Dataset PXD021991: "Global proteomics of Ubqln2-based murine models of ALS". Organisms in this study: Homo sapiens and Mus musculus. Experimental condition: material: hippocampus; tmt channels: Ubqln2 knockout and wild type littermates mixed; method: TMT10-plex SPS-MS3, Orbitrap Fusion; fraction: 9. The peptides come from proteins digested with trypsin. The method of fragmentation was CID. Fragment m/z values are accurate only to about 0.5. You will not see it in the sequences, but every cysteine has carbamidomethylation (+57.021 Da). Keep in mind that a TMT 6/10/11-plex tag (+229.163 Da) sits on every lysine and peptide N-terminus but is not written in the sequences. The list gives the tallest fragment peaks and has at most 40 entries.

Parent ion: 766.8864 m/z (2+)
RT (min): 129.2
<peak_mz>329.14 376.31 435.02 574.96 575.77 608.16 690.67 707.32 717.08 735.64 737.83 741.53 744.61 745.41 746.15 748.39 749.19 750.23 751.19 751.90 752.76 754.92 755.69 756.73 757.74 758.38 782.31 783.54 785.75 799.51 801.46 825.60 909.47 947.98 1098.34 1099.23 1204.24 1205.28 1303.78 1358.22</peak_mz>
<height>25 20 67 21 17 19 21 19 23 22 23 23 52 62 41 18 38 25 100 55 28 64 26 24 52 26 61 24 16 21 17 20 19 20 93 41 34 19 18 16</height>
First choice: VGSYDTMDLFR
ID confidence: strong, 85%
Modifications: only the fixed ones | Calculated mass: 1531.7544 Da | Error: +2.5 ppm | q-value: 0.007 | Residues whose order the peaks leave open: G2-D5, T6-D8, L9-R11
Interpreted peaks: 329.14 [b1] | 435.02 [y3] | 608.16 [a4] | 751.19 [b5] | 757.74 [parent-18^2] | 782.31 [y6] | 1098.34 [b8] | 1099.23 [b8+i] | 1204.24 [y10] | 1205.28 [y10+i]